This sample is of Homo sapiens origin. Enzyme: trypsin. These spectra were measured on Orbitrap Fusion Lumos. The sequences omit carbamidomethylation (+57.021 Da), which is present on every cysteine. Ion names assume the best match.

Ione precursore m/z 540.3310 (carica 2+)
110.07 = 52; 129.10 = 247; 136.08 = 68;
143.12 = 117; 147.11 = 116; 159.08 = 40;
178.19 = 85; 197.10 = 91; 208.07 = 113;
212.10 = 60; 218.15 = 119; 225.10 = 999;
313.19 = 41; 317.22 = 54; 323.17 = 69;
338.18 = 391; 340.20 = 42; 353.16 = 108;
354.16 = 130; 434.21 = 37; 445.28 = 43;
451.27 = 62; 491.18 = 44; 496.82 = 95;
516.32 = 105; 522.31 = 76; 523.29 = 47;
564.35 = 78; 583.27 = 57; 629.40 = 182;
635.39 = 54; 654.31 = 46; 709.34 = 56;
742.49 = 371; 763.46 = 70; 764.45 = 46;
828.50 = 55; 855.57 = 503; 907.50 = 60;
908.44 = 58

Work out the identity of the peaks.
m/z 147.11: y1
m/z 218.15: y2
m/z 317.22: y3
m/z 445.28: y4
m/z 516.32: y5
m/z 629.40: y6
m/z 742.49: y7
m/z 855.57: y8
m/z 496.82: y9++
m/z 225.10: b2
m/z 338.18: b3
m/z 451.27: b4
m/z 564.35: b5
m/z 635.39: b6
m/z 763.46: b7
m/z 129.10: y1-H2O
m/z 197.10: a2
m/z 313.19: IAQ internal
m/z 110.07: imm(H)

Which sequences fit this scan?
1. SHLIIAQVAK: 99%

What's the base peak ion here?
m/z 225.10 corresponds to b2, i.e. the first 2 residues (SH), charge 1+.

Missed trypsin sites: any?
The peptide contains none.